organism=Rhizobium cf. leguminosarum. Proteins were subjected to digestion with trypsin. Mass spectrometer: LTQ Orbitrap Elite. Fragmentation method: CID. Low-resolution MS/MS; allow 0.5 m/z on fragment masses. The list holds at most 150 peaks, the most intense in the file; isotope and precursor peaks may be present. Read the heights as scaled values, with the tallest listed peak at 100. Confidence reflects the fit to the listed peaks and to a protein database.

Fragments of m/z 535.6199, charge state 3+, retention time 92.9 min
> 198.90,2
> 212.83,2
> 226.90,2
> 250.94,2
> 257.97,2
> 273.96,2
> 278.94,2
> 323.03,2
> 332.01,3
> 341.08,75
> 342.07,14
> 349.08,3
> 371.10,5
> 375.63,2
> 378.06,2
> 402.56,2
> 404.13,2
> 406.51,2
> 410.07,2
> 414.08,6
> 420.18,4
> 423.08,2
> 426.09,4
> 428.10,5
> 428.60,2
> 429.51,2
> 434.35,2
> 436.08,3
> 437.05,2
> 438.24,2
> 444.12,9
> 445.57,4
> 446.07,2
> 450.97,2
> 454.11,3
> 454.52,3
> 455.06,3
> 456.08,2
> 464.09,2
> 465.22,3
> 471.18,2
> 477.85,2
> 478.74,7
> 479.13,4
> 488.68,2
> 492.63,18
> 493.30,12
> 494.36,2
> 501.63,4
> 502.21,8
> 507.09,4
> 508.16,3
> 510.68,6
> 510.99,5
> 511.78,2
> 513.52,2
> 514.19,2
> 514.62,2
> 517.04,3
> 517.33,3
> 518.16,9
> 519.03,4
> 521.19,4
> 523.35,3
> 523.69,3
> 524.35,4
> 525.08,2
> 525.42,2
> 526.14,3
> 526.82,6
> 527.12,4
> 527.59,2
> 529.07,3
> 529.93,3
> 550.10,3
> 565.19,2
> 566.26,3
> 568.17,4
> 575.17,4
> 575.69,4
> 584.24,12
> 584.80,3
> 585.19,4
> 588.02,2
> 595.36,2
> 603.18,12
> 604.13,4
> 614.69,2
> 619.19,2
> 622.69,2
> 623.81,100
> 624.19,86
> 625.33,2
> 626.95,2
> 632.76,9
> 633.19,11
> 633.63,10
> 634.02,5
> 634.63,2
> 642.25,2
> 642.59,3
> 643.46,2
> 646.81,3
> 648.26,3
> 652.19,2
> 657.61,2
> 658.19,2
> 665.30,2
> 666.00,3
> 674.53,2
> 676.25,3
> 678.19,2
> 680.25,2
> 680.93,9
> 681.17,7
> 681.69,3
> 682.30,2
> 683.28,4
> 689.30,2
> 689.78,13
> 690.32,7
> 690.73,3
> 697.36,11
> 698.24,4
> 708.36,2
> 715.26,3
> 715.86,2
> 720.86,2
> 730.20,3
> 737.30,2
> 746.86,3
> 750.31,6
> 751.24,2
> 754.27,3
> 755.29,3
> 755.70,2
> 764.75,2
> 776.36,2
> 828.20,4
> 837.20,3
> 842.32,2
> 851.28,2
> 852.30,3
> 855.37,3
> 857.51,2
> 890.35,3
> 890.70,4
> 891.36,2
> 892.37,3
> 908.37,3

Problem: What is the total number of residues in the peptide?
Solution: 14 amino acid residues.

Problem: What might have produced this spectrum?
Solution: HLVSFIGTFFDPPK
How sure: 0.99

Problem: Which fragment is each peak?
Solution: 341.08 -> y(3) | 492.63 -> b(9)-18^2 | 584.24 -> b(5) | 603.18 -> y(5) | 604.13 -> y(5) M+1 | 623.81 -> b(11)-18^2 | 633.19 -> b(11)^2 | 697.36 -> b(6) | 698.24 -> b(6) M+1 | 750.31 -> y(6) | 751.24 -> y(6) M+1 | 754.27 -> b(7) | 855.37 -> b(8) | 908.37 -> y(8)